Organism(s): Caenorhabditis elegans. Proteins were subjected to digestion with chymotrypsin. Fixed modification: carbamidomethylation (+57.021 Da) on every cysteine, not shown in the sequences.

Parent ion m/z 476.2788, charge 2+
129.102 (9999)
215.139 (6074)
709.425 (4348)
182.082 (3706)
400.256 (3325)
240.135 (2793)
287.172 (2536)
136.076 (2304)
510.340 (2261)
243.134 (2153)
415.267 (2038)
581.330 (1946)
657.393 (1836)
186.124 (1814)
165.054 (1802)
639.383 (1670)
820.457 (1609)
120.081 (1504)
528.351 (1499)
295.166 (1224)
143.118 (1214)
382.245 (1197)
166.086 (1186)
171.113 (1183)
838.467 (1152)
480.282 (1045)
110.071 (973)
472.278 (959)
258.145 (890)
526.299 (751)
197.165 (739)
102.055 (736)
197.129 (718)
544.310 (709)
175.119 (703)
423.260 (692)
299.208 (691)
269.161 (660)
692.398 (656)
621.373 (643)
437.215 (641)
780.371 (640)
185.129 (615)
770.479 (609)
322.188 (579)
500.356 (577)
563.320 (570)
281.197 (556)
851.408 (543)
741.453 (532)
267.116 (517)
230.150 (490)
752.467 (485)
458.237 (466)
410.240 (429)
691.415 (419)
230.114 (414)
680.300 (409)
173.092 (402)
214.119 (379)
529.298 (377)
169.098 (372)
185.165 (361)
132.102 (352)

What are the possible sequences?
LEKTGKLY (99%)

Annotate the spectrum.
102.055 (Imm-E), 136.076 (Imm-Y), 182.082 (y1), 215.139 (a2), 243.134 (b2), 269.161 (internal-KTG-H2O), 287.172 (internal-KTG), 295.166 (y2), 299.208 (internal-GKL), 400.256 (internal-TGKL), 415.267 (internal-KTGK), 423.260 (y3), 472.278 (b4), 480.282 (y4), 529.298 (b5), 563.320 (y5-H2O), 581.330 (y5), 639.383 (b6-H2O), 657.393 (b6), 691.415 (y6-H2O), 692.398 (y6-NH3), 709.425 (y6), 752.467 (b7-H2O), 770.479 (b7), 820.457 (y7-H2O), 838.467 (y7)

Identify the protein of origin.
Peptidase M24 domain-containing protein (CELE_W08E12.7, Q9N5B3), residues 68 to 75.

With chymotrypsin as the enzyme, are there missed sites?
Yes; the enzyme missed 2, after L1 and L7.